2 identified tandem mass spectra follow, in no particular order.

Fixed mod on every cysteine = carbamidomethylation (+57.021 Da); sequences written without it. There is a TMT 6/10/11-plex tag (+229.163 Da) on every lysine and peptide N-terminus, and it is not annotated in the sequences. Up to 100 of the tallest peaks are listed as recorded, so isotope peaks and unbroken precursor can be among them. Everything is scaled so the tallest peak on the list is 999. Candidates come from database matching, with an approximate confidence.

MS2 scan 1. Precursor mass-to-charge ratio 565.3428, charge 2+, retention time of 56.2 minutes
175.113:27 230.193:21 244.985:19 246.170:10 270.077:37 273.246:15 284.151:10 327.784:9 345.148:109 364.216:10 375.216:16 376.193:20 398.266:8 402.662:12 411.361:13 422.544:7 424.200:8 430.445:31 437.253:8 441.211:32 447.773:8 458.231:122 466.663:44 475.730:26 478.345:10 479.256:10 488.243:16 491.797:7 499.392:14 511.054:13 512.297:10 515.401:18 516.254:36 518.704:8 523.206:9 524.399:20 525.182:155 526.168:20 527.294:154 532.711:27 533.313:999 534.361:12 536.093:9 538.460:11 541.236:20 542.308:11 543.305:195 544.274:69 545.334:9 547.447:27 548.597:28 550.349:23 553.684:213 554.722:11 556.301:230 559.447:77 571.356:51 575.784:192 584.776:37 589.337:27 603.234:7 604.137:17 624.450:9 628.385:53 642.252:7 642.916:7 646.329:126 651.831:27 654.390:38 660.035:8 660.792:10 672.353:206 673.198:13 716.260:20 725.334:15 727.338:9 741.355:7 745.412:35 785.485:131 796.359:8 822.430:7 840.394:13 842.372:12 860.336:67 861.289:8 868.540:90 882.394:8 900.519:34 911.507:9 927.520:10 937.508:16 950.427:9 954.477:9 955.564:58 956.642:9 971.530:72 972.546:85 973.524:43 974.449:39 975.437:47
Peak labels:
175.113  y1 +R
785.485  y7
571.356  b3 +DLL
868.540  b6 +TPV
955.564  b7 +S
542.308  y5-NH3
654.390  b4-H2O
Best hit: DLLTPVSR
Probability: 90%
Formula: C47[13C]4H89N12[15N]O15
Explained intensity: 8%
Protein match: Alpha-ketoglutarate-dependent dioxygenase FTO (FTO, Q9C0B1)

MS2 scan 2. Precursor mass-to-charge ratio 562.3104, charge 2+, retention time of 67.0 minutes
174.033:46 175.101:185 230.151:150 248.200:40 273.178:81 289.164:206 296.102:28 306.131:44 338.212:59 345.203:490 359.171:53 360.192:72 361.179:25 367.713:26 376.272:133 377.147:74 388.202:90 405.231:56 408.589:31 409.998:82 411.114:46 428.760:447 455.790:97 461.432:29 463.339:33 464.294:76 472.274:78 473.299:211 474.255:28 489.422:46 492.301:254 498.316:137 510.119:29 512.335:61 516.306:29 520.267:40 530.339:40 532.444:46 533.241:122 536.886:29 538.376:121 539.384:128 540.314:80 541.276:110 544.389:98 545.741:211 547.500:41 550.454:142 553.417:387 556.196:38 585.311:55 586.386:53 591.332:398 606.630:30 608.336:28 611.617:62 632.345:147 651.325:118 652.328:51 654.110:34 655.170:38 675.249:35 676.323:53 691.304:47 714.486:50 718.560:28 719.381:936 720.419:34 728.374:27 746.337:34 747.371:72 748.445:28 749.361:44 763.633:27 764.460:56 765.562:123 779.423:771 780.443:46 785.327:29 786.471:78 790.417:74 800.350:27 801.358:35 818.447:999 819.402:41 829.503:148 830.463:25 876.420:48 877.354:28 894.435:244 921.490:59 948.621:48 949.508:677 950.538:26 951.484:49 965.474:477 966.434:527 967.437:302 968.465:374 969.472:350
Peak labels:
405.231  y3 +VMR
632.345  y5 +VQ
779.423  y6 +F
345.203  b1 +D
591.332  b3 +FV
719.381  b4 +Q
818.447  b5 +V
949.508  b6 +M
388.202  y3-NH3
474.255  b2-H2O
359.171  internal QVM
Best hit: DFVQVMR
Probability: 98%
Formula: C47[13C]4H83N12[15N]O13S
Explained intensity: 35%
Protein match: DNA-dependent protein kinase catalytic subunit (PRKDC, P78527)

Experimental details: Biological source: Homo sapiens. The sample: run type: fraction series; strain: Jurkat; material: cells; health: T-cell acute lymphoblastic leukemia cell line; time: 4 hours; tmt channels: vehicle (DMSO) x3, ALV1 1 µM, ALV2 1 µM; fraction: 5. The peptides come from proteins digested with trypsin. MS instrument: Orbitrap Fusion Lumos | fragmentation: CID.